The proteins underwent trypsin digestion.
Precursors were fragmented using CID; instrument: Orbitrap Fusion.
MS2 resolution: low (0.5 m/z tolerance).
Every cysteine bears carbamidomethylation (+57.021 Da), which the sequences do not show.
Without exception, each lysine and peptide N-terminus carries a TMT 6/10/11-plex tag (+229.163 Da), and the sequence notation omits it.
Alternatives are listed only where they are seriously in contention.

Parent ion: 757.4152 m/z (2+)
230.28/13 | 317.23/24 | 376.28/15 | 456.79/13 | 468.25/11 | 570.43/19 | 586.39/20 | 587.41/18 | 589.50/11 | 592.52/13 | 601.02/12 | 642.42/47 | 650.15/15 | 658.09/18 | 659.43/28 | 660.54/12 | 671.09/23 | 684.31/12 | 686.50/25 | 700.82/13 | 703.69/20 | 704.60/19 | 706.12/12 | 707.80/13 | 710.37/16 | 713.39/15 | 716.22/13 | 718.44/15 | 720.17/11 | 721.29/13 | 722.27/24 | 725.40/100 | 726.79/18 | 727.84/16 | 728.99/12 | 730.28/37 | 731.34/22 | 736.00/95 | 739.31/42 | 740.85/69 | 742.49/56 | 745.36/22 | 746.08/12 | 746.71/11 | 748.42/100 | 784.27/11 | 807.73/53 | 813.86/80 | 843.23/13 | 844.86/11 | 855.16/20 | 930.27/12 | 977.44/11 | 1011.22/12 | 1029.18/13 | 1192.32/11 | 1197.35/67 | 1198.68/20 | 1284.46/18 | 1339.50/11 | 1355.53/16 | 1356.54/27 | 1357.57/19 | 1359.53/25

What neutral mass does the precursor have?
A neutral mass of 1512.816 Da follows from (m/z − 1.00728) × 2.

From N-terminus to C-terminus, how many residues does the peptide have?
Length: 11 residues.

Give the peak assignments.
317.23 b1 | 671.09 y5 | 730.28 b5 | 731.34 b5 iso1 | 748.42 precursor-H2O++ | 784.27 y6 | 843.23 b6 | 930.27 b7 | 1192.32 b9 | 1197.35 y10 | 1339.50 b10

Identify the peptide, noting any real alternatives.
1. SPTNTISVYFR [confident, 99%]

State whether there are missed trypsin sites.
There are none.

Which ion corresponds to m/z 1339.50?
m/z 1339.50 is identified as b10, representing the first 10 residues (SPTNTISVYF), charge 1+.